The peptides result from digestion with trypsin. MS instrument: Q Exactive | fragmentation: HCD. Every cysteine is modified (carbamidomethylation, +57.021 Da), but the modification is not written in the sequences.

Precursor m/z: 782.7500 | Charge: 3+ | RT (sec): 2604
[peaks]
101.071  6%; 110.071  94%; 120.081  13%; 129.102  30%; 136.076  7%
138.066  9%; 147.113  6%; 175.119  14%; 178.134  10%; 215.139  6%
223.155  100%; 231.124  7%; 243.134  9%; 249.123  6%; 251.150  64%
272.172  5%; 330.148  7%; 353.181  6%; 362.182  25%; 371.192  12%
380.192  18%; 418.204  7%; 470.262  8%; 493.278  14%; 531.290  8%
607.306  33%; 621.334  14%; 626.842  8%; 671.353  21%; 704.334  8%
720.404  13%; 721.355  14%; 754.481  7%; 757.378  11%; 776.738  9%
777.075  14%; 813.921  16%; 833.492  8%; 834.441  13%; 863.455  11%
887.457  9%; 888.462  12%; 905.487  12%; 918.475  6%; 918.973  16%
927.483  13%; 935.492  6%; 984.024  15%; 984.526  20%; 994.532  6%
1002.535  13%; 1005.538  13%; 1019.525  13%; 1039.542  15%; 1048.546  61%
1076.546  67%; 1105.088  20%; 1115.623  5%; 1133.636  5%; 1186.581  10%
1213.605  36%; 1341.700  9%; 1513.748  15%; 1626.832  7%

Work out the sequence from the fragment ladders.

Precursor neutral mass is 2345.228 Da (m/z 782.7500, charge state 3+).

From a start of water plus a proton (19.018), the y ions read from the C-terminal end:
y1 175.119: +156.101 = R
y3 418.204: +243.085 = a gap, perhaps D + Q, or E + N, or G + W
y4 531.290: +113.086 = L/I
y5 721.355: +190.065 = W(+3.99)
y6 834.441: +113.086 = L/I
y7 905.487: +71.046 = A
y8 1019.525: +114.038 = N
y9 1076.546: +57.021 = G
y10 1213.605: +137.059 = H
y11 1341.700: +128.095 = K
y13 1513.748: +172.048 = a gap, perhaps D + G
y14 1626.832: +113.084 = L/I
How far from the last y ion to MH+? 719.40 = a gap (residues unknown)

b ions read from the N-terminal end; the starting point is a proton (1.007):
b2 251.150: +250.143 = a gap, perhaps H + L/I
b3 380.192: +129.042 = E
b4 493.278: +113.086 = L/I
b5 621.334: +128.056 = Q
b6 720.404: +99.070 = V
b7 833.492: +113.088 = L/I
b9 1005.538: +172.046 = a gap, perhaps D + G
b10 1133.636: +128.098 = K

These singly charged ions give only part of the sequence: <250.143>ELQVL<172.046>KHGNALW[Trp->Kynurenin]L<243.085>R. Read L as L or I.

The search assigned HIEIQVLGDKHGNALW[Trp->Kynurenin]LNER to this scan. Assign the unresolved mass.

250.143: HI, 250.143 by calculation
172.046: GD, 172.048 by calculation
243.085: NE, 243.086 by calculation
Peptide mass: 2345.224 Da (calculated).

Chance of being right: 90%
Interpreted peaks: 101.071 -> immonium Q, 110.071 -> immonium H, 175.119 -> y1, 215.139 -> IE-28 internal, 223.155 -> a2, 243.134 -> IE internal, 251.150 -> b2, 353.181 -> EIQ-18 internal, 362.182 -> b3-18, 371.192 -> EIQ internal, 380.192 -> b3, 418.204 -> y3, 470.262 -> EIQV internal, 493.278 -> b4, 531.290 -> y4, 607.306 -> y10^2, 621.334 -> b5, 626.842 -> b11-18^2, 671.353 -> y11^2, 704.334 -> y5-17, 720.404 -> b6, 721.355 -> y5, 757.378 -> y13^2, 776.738 -> precursor-18^3, 777.075 -> precursor-17^3, 813.921 -> y14^2, 833.492 -> b7, 834.441 -> y6, 863.455 -> y15^2, 888.462 -> y7-17, 905.487 -> y7, 918.475 -> y16-18^2, 918.973 -> y16-17^2, 927.483 -> y16^2, 984.024 -> y17^2, 984.526 -> y17^2+i, 1005.538 -> b9, 1019.525 -> y8, 1039.542 -> y18-18^2, 1048.546 -> y18^2, 1076.546 -> y9, 1105.088 -> y19^2, 1115.623 -> b10-18, 1133.636 -> b10, 1213.605 -> y10, 1341.700 -> y11, 1513.748 -> y13, 1626.832 -> y14